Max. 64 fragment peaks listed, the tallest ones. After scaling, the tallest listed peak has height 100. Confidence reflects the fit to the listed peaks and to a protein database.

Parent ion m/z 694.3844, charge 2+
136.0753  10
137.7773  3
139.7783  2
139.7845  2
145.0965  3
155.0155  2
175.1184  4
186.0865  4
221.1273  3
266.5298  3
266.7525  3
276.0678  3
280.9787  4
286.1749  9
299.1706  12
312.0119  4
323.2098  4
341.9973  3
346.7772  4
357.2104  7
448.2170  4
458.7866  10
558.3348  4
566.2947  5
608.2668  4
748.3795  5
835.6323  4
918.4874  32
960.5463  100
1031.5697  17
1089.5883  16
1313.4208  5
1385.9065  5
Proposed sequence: LGQEPVVVYLDR (high)
Mods: none
Elemental formula: C63H102N16O19
Mass error: +2.5 ppm
Explained intensity: 50%
Backbone bonds with an ion: 4 of 11
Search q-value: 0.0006
Neutral mass: 1386.754 Da
Order not shown by the fragments: L1-Q3, P5-V8, Y9-D11
Assignments: imm. Y (136.0753), y1 (175.1184), internal-GQ (186.0865), b3 (299.1706), y4 (566.2947), y8 (960.5463), y9 (1089.5883)

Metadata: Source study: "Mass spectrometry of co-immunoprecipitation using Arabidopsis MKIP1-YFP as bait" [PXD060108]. The sample was obtained from Arabidopsis thaliana. Experimental condition: strain: Col-0; extract: anti-YFP co-immunoprecipitate. The proteins had been digested by trypsin. Tandem mass spectra were obtained on Q Exactive. Multiply charged fragments may be listed at their singly charged m/z, since the data were charge-deconvoluted.